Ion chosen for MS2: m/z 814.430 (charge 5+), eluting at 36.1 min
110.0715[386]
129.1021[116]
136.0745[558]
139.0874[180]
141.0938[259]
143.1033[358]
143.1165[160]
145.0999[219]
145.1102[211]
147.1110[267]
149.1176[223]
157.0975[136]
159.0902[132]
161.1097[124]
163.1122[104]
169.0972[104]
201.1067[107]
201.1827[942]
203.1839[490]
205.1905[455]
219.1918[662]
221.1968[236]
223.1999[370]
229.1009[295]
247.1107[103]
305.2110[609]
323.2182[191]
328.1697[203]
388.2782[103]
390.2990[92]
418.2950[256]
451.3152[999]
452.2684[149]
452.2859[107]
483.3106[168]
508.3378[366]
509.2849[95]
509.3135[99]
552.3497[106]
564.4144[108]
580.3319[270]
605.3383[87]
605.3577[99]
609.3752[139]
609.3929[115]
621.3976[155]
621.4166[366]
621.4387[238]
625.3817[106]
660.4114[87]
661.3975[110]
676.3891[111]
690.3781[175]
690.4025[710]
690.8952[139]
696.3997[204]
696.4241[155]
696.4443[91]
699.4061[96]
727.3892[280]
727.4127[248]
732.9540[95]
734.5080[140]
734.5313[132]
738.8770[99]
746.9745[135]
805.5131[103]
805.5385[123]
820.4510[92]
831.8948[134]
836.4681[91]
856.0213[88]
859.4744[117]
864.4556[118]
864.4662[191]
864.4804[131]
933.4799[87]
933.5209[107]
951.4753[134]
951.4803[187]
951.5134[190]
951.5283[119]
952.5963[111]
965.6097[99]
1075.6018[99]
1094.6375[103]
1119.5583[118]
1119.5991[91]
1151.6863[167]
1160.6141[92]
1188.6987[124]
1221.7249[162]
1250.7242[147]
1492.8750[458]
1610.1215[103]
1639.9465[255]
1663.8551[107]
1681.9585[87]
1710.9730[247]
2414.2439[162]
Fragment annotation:
451.3152,y(1)+
508.3378,y(2)+
609.3929,y(3)+
696.4241,y(4)+
859.4744,y(5)+
696.3997,y(14)+++
452.2859,b(1)+
580.3319,b(3)+
727.4127,b(4)+
864.4662,b(5)+
951.5134,b(6)+
1119.5991,b(8)+
738.8770,b(11)++
831.8948,b(13)++
2414.2439,b(17)+
933.4799,b(6)-H2O+
552.3497,a(3)+
328.1697,PMV internal
605.3577,DGK(+304.21) internal
110.0715,immonium H
136.0745,immonium Y
305.2110,cleaved tag
Peptide call: (+304.21)-FGAFHSPALEDADFDGK(+304.21)PMVLVAGQYSTGK(+304.21), probability 99%
Mods: an iTRAQ 8-plex tag on the N-terminus, an iTRAQ 8-plex tag on K17 and an iTRAQ 8-plex tag on K30
Chemical formula: C164[13C]21H283N44[15N]3O53S
Calculated mass: 4067.1231 Da
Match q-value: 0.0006
From protein: EH domain containing 2 (EHD2, A0ABI8ACV1)
Species: Felis catus

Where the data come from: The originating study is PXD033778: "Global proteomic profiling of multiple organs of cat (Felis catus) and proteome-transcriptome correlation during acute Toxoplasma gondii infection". This sample is of Felis catus origin. Experimental condition: time: 7 days post-infection. Digestion enzyme: trypsin. Data acquired on TripleTOF 5600.